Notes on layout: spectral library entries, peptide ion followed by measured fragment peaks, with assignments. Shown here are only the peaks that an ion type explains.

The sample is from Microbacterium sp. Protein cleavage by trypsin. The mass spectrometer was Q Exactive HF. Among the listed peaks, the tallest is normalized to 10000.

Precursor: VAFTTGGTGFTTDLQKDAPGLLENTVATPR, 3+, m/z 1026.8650
219.113 = 889 "AF internal"
221.129 = 1057 "FT-CO internal"
231.114 = 1116 "FT-H2O internal"
249.123 = 2327 "FT internal"
268.165 = 662 "PGL internal"
272.172 = 6025 "y2+"
318.182 = 2598 "b3+"
373.219 = 2111 "y3+"
419.227 = 1080 "b4+"
444.256 = 2000 "y4+"
502.265 = 770 "b5-H2O+"
644.374 = 632 "y6+"
758.412 = 2075 "y7+"
887.454 = 3083 "y8+"
1000.540 = 3357 "y9+"
1170.648 = 967 "y11+"
1267.697 = 10000 "y12+"
1338.725 = 2520 "y13+"
1453.781 = 3542 "y14+"
1581.853 = 2020 "y15+"
How sure: very high, 99%

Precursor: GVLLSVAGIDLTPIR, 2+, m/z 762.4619
129.103 = 2756 "a2+"
157.097 = 2715 "b2+"
175.119 = 2214 "y1+"
199.180 = 696 "LL-CO internal"
227.177 = 771 "LL internal"
270.181 = 7109 "b3+"
341.219 = 638 "VAGI internal"
368.230 = 806 "y3-NH3+"
385.256 = 1975 "y3+"
486.302 = 1853 "y4+"
599.387 = 3416 "y5+"
714.416 = 3025 "y6+"
827.504 = 934 "y7+"
884.519 = 8105 "y8+"
955.559 = 10000 "y9+"
1054.628 = 3701 "y10+"
1141.663 = 8940 "y11+"
1254.754 = 817 "y12+"
How sure: very high, 99%

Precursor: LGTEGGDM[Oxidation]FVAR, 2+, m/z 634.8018
102.056 = 883 "imm. E"
120.081 = 882 "imm. F"
141.066 = 792 "GT-H2O internal"
143.118 = 6955 "a2+"
159.077 = 2717 "GT internal"
171.113 = 6315 "b2+"
175.119 = 3930 "y1+"
203.103 = 3338 "TE-CO internal"
213.088 = 1206 "TE-H2O internal"
231.097 = 1081 "TE internal"
246.157 = 3165 "y2+"
254.150 = 2644 "b3-H2O+"
272.162 = 1188 "b3+"
345.224 = 982 "y3+"
383.191 = 764 "b4-H2O+"
492.294 = 1350 "y4+"
575.329 = 981 "y5-CH4SO+"
747.376 = 949 "y7-CH4SO+"
804.397 = 5714 "y8-CH4SO+"
811.379 = 930 "y7+"
868.403 = 10000 "y8+"
933.450 = 1465 "y9-CH4SO+"
997.443 = 2727 "y9+"
1155.521 = 1131 "y11+"
How sure: very high, 99%